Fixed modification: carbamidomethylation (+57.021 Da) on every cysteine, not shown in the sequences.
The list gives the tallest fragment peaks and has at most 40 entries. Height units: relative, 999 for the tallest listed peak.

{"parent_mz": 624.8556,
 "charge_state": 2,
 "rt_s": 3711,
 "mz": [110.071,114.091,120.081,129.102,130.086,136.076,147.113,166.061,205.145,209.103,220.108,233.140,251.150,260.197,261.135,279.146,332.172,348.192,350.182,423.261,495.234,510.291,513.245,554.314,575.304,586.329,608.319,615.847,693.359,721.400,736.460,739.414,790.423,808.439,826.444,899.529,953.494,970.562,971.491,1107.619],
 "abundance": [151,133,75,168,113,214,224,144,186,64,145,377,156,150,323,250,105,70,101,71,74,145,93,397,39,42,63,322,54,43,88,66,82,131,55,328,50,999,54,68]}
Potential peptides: {"[+42.0106]-VHAYIISYLK": "secure"}
Mods: acetylation on the N-terminus
Chemical formula: C61H93N13O15
Calculated mass: 1247.6914 Da
Share of listed intensity explained: 81%
Fragment assignments:
ion	m/z
y8	970.562
y9^2	554.314
y7	899.529
b2-18	261.135
parent-18^2	615.847
b2	279.146
y1	147.113
Y immonium	136.076
y1-18	129.102
a2	251.150
H immonium	110.071
y2	260.197
y4	510.291
a1	114.091
b7-18	808.439
y1-17	130.086
b3-18	332.172
b3	350.182
b4	513.245
y6	736.460
b4-18	495.234
y3	423.261
int(AYI)	348.192
y9	1107.619
b6	739.414
int(HA)	209.103
b5-18	608.319
b7	826.444
b8-18	971.491
b6-18	721.400

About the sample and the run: The origin of the sample is Homo sapiens. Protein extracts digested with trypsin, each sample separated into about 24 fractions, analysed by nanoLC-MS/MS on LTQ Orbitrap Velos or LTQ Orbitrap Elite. Proteins were cut into peptides with trypsin. Precursor fragmentation: HCD.